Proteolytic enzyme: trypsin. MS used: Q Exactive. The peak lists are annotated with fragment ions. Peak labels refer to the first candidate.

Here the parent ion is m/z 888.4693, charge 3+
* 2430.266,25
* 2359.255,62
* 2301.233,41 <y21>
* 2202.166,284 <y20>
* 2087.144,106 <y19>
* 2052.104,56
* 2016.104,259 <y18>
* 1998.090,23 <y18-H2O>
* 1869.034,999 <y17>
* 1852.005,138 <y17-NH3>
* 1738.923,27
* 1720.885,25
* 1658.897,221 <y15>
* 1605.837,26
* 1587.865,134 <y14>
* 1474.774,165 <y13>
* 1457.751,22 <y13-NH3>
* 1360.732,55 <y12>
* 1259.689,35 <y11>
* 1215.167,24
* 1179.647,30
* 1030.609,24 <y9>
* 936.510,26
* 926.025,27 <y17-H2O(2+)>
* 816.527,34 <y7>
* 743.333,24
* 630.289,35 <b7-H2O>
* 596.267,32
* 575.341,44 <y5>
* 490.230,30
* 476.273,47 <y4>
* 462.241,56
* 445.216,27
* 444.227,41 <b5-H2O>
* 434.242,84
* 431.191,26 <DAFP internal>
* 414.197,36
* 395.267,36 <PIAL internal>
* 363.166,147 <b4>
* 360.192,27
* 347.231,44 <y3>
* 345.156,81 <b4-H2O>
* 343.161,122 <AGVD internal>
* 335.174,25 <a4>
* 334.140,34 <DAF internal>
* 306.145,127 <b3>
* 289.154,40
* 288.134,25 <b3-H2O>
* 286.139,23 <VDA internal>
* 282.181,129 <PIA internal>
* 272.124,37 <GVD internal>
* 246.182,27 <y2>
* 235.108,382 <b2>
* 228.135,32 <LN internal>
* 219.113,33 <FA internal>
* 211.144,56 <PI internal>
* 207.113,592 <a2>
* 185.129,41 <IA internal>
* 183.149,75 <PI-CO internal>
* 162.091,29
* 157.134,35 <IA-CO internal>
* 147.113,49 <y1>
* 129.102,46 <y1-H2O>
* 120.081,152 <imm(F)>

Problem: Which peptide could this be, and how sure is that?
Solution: SFAGVDAFPIALNTNDVDKIVETVK [very high]

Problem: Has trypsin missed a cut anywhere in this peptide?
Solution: 1 found, after K19.

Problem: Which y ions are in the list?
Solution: y1, y2, y3, y4, y5, y7, y9, y11, y12, y13, y14, y15, y17, y18, y19, y20 and y21.

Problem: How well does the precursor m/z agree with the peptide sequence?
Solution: Expected m/z 888.4691; deviation +0.3 ppm.